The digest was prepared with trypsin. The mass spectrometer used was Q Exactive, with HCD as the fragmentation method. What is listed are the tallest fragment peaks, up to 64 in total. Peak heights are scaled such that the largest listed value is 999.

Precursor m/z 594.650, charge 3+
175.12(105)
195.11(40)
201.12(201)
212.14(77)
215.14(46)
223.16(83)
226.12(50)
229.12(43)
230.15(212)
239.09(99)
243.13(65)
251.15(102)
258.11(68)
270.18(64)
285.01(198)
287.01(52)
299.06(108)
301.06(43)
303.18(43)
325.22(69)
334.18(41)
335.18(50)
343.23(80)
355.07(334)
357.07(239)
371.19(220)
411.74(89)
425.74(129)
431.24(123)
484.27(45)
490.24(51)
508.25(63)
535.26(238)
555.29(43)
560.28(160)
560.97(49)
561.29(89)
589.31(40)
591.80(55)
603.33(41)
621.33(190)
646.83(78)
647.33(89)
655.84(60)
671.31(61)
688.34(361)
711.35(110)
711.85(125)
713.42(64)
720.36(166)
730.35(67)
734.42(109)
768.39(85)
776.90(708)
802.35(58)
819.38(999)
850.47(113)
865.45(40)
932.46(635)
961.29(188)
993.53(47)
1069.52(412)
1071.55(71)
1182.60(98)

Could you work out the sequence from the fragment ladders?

Precursor at m/z 594.650 and 3+, hence neutral mass 1780.928 Da.

y series from the C-terminal end, starting value H2O + H+ (19.018):
y1 175.12: +156.10 = R
y2 303.18: +128.06 = Q
y3 431.24: +128.06 = Q
y4 560.28: +129.04 = E
y5 688.34: +128.06 = Q
y6 819.38: +131.04 = M
y7 932.46: +113.08 = L/I
y8 1069.52: +137.06 = H
y9 1182.60: +113.08 = L/I
Spacing between the final y ion and MH+: 599.34 = an unassigned stretch

From a start of one proton (1.007), the b ions read from the N-terminal end:
b2 230.15: +229.14 = a gap consistent with K + T
b3 343.23: +113.08 = L/I
b(n) 713.42: +370.19 = an unassigned stretch
b(n) 850.47: +137.05 = H

b 343.23 plus y 1182.60 differs from the neutral mass plus two protons by 257.11 = a gap consistent with A + W, or E + Q

These singly charged ions give only part of the sequence: (229.14 Da)L(257.11 Da)LHLMQEQQR. L is written for L/I.

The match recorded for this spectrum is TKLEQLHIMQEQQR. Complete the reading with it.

229.14: TK, 229.143 by calculation
257.11: EQ, 257.101 by calculation
Whole peptide: calculated 1780.925 Da, measured 1780.928.

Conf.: confident, 99%
Fragment matches:
  819.38 y6+
  776.90 y12++
  932.46 y7+
  1069.52 y8+
  688.34 y5+
  535.26 y8++
  371.19 LEQ internal
  230.15 b2+
  720.36 y11++
  560.28 y4+
  425.74 b7++
  711.85 y11-H2O++ iso1
  431.24 y3+
  850.47 b7+
  711.35 y11-H2O++
  175.12 y1+
  251.15 LH internal
  1182.60 y9+
  647.33 y10-NH3++
  561.29 y13+++ iso1
  768.39 y12-NH3++
  223.16 LH-CO internal
  343.23 b3+
  646.83 y10-H2O++
  212.14 b2-H2O+
  325.22 b3-H2O+
  258.11 EQ internal
  243.13 LE internal
  713.42 b6+
  508.25 EQLH internal
  671.31 y5-NH3+
  655.84 y10++
  802.35 y6-NH3+
  591.80 y9++
  560.97 y13+++
  215.14 LE-CO internal
  484.27 LEQL internal
  303.18 y2+
  603.33 b10-NH3++